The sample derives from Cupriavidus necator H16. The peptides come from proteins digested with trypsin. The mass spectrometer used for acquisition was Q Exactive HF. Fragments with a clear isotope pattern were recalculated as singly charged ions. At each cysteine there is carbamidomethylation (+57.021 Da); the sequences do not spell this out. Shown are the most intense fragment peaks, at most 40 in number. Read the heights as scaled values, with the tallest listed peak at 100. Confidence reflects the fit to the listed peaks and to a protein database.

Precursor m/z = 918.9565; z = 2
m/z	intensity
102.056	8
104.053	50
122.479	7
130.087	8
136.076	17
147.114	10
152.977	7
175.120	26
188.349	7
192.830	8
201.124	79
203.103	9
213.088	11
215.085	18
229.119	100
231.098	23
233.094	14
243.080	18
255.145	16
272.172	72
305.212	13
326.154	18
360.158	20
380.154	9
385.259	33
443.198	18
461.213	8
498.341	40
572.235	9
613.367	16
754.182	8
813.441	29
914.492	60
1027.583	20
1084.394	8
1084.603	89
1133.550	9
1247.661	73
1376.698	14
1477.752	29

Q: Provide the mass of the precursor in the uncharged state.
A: The value is 1835.898 Da, the product of (m/z − 1.00728) and 2.

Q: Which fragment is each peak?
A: 175.120: y1 +R | 272.172: y2 +P | 385.259: y3 +L | 498.341: y4 +I | 613.367: y5 +D | 813.441: y7 +AE | 914.492: y8 +T | 1027.583: y9 +L | 1084.603: y10 +G | 1247.661: y11 +Y | 1376.698: y12 +E | 1477.752: y13 +T | 229.119: b2 +DL | 360.158: b3 +M | 461.213: b4 +T | 255.145: y2-NH3 | 443.198: b4-H2O | 572.235: b5-H2O | 201.124: a2 | 203.103: int(TE-CO) | 213.088: int(TE-H2O) | 215.085: int(MT-H2O) | 231.098: int(TE) | 233.094: int(MT) | 102.056: imm E | 104.053: imm M | 136.076: imm Y

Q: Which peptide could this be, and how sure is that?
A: DLMTEYGLTAEDILPR - very strong, 99%

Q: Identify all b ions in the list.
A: b2, b3 and b4.